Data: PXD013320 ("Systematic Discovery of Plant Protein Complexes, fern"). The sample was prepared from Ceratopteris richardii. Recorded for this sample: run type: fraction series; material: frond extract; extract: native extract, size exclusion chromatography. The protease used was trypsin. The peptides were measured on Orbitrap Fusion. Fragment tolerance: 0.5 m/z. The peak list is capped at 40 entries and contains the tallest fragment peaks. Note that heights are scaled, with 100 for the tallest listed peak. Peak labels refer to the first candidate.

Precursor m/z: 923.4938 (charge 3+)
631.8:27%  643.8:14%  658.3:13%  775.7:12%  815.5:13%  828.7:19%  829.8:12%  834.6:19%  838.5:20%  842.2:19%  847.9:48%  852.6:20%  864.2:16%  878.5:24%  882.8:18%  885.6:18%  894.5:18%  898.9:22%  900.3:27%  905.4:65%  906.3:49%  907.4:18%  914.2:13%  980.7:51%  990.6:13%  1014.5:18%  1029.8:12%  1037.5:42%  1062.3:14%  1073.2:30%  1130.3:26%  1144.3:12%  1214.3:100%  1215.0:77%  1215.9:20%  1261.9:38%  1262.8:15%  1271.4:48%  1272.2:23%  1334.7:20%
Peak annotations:
mz,ion
1014.5,y9
980.7,y18++
1037.5,y19++
1130.3,y21++
1214.3,y23++
1271.4,y24++
847.9,y24+++
828.7,b16++
First choice: INNPADALFSGIGTHFVPSENLTLLK (0.90)
Mass error: +1.8 ppm
Share of listed intensity explained: 32%
Bond coverage: 7 of 25
Protein match: 3-hydroxyisobutyryl-CoA hydrolase (KP509_05G060800, A0A8T2UTW4)
Location: 194-219
Taxon: Ceratopteris richardii